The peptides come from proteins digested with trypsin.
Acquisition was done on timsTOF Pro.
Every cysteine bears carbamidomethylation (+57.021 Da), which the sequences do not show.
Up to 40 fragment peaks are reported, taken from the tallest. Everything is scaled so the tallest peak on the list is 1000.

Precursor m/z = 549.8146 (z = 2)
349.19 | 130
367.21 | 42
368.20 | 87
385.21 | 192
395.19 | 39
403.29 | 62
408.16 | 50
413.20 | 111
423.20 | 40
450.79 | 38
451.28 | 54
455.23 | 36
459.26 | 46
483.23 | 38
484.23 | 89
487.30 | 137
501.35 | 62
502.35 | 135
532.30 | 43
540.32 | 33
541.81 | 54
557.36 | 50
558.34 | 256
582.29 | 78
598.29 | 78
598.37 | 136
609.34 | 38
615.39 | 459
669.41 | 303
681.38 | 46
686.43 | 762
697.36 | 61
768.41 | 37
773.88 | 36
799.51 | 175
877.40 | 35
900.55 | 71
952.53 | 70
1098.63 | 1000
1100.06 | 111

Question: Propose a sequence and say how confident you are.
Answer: (pyro)-QSTIANVVRK [secure, 99%]

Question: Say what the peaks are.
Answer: b4-H2O = 395.19 | b4 = 413.20 | y8²⁺ = 450.79 | b5 = 484.23 | y4 = 501.35 | b6 = 598.29 | y5-NH3 = 598.37 | y5 = 615.39 | y6-NH3 = 669.41 | y6 = 686.43 | b7 = 697.36 | y7 = 799.51 | y8 = 900.55 | b9 = 952.53 | p = 1098.63

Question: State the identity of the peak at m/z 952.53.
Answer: The peak at m/z 952.53 is b9: the first 9 residues (QSTIANVVR), charge 1+.

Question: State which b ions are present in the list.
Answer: b4, b5, b6, b7 and b9.